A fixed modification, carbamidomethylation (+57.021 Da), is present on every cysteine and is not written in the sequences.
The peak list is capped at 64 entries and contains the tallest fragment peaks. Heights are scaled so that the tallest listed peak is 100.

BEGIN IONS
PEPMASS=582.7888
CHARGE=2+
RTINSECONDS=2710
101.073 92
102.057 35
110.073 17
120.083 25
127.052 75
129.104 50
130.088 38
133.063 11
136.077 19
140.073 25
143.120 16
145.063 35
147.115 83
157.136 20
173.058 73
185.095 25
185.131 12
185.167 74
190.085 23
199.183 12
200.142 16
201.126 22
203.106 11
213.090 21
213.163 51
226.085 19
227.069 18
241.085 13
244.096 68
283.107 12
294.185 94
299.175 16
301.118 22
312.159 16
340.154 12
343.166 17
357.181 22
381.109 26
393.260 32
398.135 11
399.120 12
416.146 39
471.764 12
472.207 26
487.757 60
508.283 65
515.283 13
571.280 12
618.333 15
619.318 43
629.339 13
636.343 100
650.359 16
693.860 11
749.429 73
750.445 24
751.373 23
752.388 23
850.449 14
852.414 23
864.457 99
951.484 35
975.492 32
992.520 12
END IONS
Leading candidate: GDQDIQDVFK - very high, 99%
Formula: C50H77N13O19 | Monoisotopic mass: 1163.5459 Da | Cleavages seen: 7 of 9 | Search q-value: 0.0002 | Protein match: Adenylate kinase (adk, A0AAW9JXV1) | Organism: Carnobacterium maltaromaticum | Measured neutral mass: 1163.563 Da
Peak assignments: y1 = 147.12 | y2 = 294.19 | y4 = 508.28 | y5 = 636.34 | y6 = 749.43 | y7 = 864.46 | y8 = 992.52 | b2 = 173.06 | b3 = 301.12 | b4 = 416.15 | y1-18 = 129.10 | y1-17 = 130.09 | y5-18 = 618.33 | y5-17 = 619.32 | y8-17 = 975.49 | y8-18^2 = 487.76 | b3-18 = 283.11 | b4-18 = 398.14 | b4-17 = 399.12 | a2 = 145.06 | internal-DQ = 244.10 | internal-QDV = 343.17 | internal-QDI = 357.18 | internal-DQDI = 472.21 | imm(Q) = 101.07 | imm(F) = 120.08

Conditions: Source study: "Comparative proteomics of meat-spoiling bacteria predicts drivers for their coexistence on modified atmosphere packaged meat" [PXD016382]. The digestion used trypsin. MS instrument: Q Exactive HF-X | fragmentation: HCD.